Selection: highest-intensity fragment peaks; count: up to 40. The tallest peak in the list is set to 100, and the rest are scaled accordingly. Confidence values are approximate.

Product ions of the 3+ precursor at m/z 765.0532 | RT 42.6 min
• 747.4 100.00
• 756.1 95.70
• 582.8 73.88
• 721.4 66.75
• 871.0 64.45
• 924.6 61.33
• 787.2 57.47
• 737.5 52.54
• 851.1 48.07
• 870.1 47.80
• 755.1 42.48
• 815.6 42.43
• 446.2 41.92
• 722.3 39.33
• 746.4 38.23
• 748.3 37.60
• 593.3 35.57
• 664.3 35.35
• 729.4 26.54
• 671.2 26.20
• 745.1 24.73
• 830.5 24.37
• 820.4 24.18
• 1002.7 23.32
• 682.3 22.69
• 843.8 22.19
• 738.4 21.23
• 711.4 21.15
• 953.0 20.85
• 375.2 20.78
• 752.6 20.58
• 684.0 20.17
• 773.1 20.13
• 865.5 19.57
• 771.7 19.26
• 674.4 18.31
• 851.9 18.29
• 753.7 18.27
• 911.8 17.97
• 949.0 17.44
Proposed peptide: GATDIDKNGYPDLLVGAFGVDR (probable)
Modifications: none
Chemical formula: C101H157N27O34
Precursor mass error: -0.4 ppm
Share of listed intensity explained: 42%
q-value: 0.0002
Protein match: Integrin alpha-V (FAM171B, A0A5F5PGU3)
Residues the ladder does not order: A2-G9, Y10-L14, D21-R22
Annotated peaks:
y4+ 446.2
y5+ 593.3
y6+ 664.3
y13++ 711.4
y7+ 721.4
y7+ 13C 722.3
b14++ 737.5
y21+++ 746.4
b15++ 787.2
b16++ 815.6
y8+ 820.4
b17++ 851.1
b18++ 924.6
b19++ 953.0
b20++ 1002.7

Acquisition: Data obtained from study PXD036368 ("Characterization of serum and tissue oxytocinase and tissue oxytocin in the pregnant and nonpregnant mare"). Source organism: Equus caballus. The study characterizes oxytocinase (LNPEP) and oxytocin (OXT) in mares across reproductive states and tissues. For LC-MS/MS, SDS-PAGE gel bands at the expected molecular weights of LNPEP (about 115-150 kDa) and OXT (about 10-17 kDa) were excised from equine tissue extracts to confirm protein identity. Proteins were proteolysed with trypsin. The mass spectrometer was Orbitrap Fusion. Fragment tolerance: 0.5 m/z.